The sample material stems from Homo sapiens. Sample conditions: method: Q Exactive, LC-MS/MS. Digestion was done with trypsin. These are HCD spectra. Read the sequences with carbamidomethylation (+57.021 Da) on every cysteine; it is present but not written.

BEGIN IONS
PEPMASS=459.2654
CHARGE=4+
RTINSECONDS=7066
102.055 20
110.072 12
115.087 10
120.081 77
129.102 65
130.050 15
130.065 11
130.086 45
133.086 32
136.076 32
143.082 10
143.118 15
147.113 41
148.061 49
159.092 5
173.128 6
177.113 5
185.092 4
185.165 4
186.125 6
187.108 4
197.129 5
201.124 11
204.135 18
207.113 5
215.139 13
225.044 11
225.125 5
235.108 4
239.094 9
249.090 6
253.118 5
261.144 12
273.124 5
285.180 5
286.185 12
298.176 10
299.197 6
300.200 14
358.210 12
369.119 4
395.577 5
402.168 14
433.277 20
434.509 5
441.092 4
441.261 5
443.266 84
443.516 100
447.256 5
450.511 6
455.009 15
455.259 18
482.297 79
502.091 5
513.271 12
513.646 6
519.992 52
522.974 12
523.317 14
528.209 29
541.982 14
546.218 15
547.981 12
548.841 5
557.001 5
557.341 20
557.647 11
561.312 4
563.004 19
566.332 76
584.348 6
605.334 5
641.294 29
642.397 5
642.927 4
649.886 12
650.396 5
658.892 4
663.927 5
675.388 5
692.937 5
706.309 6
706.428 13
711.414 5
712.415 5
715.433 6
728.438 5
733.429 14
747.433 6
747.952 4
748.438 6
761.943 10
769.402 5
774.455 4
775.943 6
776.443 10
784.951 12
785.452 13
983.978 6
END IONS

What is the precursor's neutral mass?
1833.032 Da; that is (m/z − 1.00728) times 4.

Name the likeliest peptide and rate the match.
M(+15.99)ELFLAGRRVLVTGAGK
Confidence: secure

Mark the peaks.
102.055	E immonium
120.081	F immonium
129.102	y1-18
130.086	y1-17
147.113	y1
186.125	y2-18
187.108	y2-17
204.135	y2
249.090	a2
395.577	y12(3+)
433.277	y13(3+)
443.266	p-64(4+)
443.516	p-64(4+) 13C
455.009	p-17(4+)
455.259	p-17(4+) 13C
482.297	y14(3+)
519.992	y15(3+)
548.841	y11-17(2+)
557.341	y11(2+)
563.004	y16(3+)
584.348	y12-17(2+)

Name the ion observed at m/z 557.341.
m/z 557.341 is labelled y11(2+), which refers to the last 11 residues (GRRVLVTGAGK), charge 2+.

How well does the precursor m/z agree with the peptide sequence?
The calculated m/z is 459.2646, so the error is +1.6 ppm.

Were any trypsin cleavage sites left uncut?
2 found, after R8 and R9.